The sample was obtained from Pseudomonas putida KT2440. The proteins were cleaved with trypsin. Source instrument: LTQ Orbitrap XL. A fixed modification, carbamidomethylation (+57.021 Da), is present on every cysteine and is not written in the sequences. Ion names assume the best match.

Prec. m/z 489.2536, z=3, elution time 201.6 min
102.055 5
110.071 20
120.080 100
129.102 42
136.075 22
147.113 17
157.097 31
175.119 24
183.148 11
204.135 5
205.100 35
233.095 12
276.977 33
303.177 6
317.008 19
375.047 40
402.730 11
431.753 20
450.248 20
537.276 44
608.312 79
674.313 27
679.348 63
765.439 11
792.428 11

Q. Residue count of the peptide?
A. Its length is 14 residues.

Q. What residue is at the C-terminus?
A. Arginine (R)

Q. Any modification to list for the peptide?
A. No, none.

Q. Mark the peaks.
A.
- 175.119: y1 +R
- 303.177: y3 +GA
- 450.248: y4 +F
- 537.276: y5 +S
- 608.312: y6 +A
- 679.348: y7 +A
- 792.428: y8 +L
- 233.095: b2 +TM
- 674.313: b6
- 205.100: a2
- 102.055: imm(E)
- 120.080: imm(F)

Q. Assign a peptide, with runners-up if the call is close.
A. TMLAEQLAASFGAR - 99%

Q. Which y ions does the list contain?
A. y1, y3, y4, y5, y6, y7 and y8.

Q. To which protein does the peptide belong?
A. ATPase, AAA family (PP_4573, Q88E93), residues 40 to 53.